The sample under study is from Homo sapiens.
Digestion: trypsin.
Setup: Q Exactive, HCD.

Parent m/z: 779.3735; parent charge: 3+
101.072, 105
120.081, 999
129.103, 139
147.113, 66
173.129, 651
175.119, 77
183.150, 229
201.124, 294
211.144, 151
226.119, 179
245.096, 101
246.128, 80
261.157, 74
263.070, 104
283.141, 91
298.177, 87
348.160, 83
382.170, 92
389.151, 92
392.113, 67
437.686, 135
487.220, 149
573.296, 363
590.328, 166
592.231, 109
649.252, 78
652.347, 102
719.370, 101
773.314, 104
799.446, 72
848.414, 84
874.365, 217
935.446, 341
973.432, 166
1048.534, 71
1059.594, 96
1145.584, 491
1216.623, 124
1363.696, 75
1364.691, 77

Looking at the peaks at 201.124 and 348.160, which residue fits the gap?
The step is 147.036; methionine (M) with oxidation has residue mass 147.035 and matches it.

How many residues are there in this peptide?
Peptide length = 20 residues.

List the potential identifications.
  TVM[Oxidation]DEGPQVFAPLSEESK[GG]NK	0.99

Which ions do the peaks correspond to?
{"101.072": "immonium Q", "120.081": "immonium F", "129.103": "y1-H2O", "147.113": "y1", "173.129": "a2", "183.150": "internal-PL-CO", "201.124": "b2", "211.144": "internal-PL", "226.119": "internal-PQ", "261.157": "y2", "263.070": "internal-M[Oxidation]D", "283.141": "internal-GPQ", "298.177": "internal-PLS", "348.160": "b3", "392.113": "internal-M[Oxidation]DE", "573.296": "y9++", "590.328": "y4", "592.231": "b5", "649.252": "b6", "719.370": "y5", "848.414": "y6", "874.365": "b8", "935.446": "y7", "973.432": "b9", "1048.534": "y8", "1145.584": "y9", "1216.623": "y10", "1363.696": "y11", "1364.691": "y11 13C"}